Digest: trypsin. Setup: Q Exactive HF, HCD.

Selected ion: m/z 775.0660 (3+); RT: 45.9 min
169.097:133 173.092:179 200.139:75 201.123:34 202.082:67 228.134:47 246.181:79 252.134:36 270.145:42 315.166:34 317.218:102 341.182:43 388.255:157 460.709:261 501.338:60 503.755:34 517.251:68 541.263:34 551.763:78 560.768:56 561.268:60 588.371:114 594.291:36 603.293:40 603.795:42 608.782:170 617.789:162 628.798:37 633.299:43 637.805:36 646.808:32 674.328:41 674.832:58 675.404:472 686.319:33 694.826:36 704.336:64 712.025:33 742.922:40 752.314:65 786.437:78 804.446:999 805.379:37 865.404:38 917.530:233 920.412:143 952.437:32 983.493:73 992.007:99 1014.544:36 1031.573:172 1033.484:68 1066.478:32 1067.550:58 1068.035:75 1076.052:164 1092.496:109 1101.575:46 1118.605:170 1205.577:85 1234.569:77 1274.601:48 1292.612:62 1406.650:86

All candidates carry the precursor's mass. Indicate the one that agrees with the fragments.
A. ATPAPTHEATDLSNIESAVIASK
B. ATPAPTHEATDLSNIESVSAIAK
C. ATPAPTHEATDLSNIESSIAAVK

Answer: C (ATPAPTHEATDLSNIESSIAAVK). The counts of b and y ions that match are 18 for A, 18 for B and 22 for C.

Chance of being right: 99%
Explained peaks: y2 246.181; y3 317.218; y4 388.255; y5 501.338; y6 588.371; y7 675.404; y8 804.446; y9 917.530; y10 1031.573; y11 1118.605; y19^2+ 992.007; y21^2+ 1076.052; b2 173.092; b3 270.145; b4 341.182; b8 805.379; b11 1092.496; b12 1205.577; b12^2+ 603.293; b13 1292.612; b13^2+ 646.808; b14 1406.650; y8-H2O 786.437; y10-NH3 1014.544; y11-NH3 1101.575; y19-NH3^2+ 983.493; b3-H2O 252.134; b12-H2O^2+ 594.291; b13-H2O 1274.601; b13-H2O^2+ 637.805; b14-H2O^2+ 694.826; int PA 169.097; int NI-CO 200.139; int LS 201.123; int SN 202.082; int NI 228.134; int LSN 315.166; int PAPTHE 633.299; b12^2+ isotope 603.795